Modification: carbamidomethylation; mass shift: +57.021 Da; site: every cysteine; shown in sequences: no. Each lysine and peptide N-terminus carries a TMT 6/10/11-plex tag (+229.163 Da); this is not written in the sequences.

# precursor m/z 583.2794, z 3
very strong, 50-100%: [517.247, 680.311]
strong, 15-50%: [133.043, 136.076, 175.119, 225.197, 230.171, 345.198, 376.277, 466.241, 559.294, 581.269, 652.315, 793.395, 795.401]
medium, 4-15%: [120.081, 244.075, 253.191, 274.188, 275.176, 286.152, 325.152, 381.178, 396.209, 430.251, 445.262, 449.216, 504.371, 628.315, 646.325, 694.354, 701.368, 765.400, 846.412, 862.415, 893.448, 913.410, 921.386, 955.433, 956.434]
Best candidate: N(deam)GDYLCTLDYQR 0.99
Chemical formula: C72[13C]4H115N18[15N]O26S; Calculated monoisotopic mass: 1746.8086 Da; Backbone bonds with an ion: 9 of 11; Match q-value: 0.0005; Observed mass: 1746.816 Da
Fragment ions: 133.043 (imm. C(cam)), 136.076 (imm. Y), 175.119 (y1), 230.171 (intact tag), 286.152 (y2-NH3), 345.198 (b1), 449.216 (y3-NH3), 466.241 (y3), 517.247 (b3), 581.269 (y4), 652.315 (a4), 680.311 (b4), 694.354 (y5), 765.400 (a5), 793.395 (b5), 795.401 (y6), 955.433 (y7), 956.434 (y7 13C)

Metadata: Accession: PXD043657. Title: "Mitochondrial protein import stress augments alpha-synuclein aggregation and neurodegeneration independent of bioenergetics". Organism: Mus musculus. The sample: material: spinal cord, Triton X-100 insoluble fraction; extract: 0.5% Triton X-100 insoluble fraction. The peptides result from digestion with trypsin. Source instrument: Orbitrap Fusion Lumos.